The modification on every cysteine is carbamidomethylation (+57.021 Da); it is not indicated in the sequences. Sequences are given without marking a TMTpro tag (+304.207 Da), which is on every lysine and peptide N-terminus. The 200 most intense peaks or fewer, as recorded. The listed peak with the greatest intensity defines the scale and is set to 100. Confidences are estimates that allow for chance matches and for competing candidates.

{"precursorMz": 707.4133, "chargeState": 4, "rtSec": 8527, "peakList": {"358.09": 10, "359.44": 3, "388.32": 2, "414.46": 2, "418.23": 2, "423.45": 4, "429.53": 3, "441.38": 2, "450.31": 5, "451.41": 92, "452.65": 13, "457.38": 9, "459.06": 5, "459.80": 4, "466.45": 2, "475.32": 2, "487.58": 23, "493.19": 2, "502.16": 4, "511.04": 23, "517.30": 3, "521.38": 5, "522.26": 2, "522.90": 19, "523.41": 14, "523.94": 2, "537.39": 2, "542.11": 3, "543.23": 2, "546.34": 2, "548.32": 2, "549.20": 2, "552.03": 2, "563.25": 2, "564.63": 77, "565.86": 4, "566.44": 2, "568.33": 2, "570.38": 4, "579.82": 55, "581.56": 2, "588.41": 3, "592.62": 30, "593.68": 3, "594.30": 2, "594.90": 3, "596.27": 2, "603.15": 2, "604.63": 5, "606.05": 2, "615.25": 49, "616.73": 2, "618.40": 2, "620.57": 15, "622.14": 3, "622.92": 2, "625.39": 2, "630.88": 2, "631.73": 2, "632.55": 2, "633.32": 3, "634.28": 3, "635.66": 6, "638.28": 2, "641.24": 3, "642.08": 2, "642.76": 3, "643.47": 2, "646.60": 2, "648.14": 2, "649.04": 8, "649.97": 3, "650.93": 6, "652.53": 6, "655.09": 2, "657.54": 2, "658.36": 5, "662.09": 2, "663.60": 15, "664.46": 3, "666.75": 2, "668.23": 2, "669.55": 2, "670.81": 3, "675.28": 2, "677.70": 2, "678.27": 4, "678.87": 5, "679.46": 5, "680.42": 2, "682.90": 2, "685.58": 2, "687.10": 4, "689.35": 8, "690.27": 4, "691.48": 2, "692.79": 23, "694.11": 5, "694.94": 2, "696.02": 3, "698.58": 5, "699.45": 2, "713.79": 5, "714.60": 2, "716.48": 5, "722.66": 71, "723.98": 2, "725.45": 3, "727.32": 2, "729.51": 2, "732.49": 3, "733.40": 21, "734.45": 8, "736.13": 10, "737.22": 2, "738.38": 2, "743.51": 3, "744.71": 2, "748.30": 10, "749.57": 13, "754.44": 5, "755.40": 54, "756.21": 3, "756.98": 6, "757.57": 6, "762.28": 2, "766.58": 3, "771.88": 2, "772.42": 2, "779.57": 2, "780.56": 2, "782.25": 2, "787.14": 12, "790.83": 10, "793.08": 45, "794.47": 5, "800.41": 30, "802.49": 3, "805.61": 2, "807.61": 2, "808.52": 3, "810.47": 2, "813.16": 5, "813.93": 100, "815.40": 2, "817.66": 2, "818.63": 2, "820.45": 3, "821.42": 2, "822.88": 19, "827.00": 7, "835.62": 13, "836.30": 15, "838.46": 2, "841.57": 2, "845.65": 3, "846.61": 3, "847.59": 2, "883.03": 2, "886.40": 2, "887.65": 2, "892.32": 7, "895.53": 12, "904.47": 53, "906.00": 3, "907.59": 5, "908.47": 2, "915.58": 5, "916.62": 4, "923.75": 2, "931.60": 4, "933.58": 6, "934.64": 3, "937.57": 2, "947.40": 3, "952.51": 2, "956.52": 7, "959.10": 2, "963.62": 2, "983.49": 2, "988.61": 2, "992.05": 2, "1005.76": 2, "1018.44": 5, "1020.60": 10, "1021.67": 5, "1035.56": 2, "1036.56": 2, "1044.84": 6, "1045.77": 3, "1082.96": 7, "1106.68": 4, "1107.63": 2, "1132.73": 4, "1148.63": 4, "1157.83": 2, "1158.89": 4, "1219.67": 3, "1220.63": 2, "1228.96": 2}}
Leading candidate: LVAGSLAGAIAQSSIYPMEVLK
P(correct): 99%
Elemental formula: C116[13C]14H218N26[15N]4O36S | Precursor error: +0.7 ppm | From protein: Mitochondrial adenyl nucleotide antiporter SLC25A25 (Slc25a25, A2ASZ8) | Residues the ladder does not order: L1-A3, G4-S5, A7-G8, P17-E19
Ions assigned: 451.41 -> y1; 564.63 -> y2; 722.66 -> b13^2; 904.47 -> b16^2; 615.25 -> b11^2; 800.41 -> y11^2; 592.62 -> y7^2; 487.58 -> b8^2; 511.04 -> y6^2; 692.79 -> y9^2; 522.90 -> b9^2; 822.88 -> b15^2; 663.60 -> y3; 835.62 -> y12^2; 736.13 -> y10^2; 1020.60 -> y6; 649.04 -> y8^2; 1021.67 -> y6+i; 664.46 -> y3+i; 732.49 -> b5; 588.41 -> b3; 845.65 -> b6; 1157.83 -> b10

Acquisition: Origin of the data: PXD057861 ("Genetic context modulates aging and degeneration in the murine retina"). The sample was sourced from Mus musculus. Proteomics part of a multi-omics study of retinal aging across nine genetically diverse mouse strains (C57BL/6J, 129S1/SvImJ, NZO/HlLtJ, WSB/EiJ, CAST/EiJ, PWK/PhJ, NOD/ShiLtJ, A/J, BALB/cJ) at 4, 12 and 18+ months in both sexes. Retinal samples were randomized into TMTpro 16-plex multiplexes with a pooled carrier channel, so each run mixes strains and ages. Sample details: material: retina; mixed conditions: nine mouse strains at 4, 12 and 18 months, both sexes, plus pooled carrier channel. The protein sample was treated with trypsin for digestion. MS/MS on Orbitrap Eclipse, fragmentation by CID. Low-resolution MS/MS; allow 0.5 m/z on fragment masses.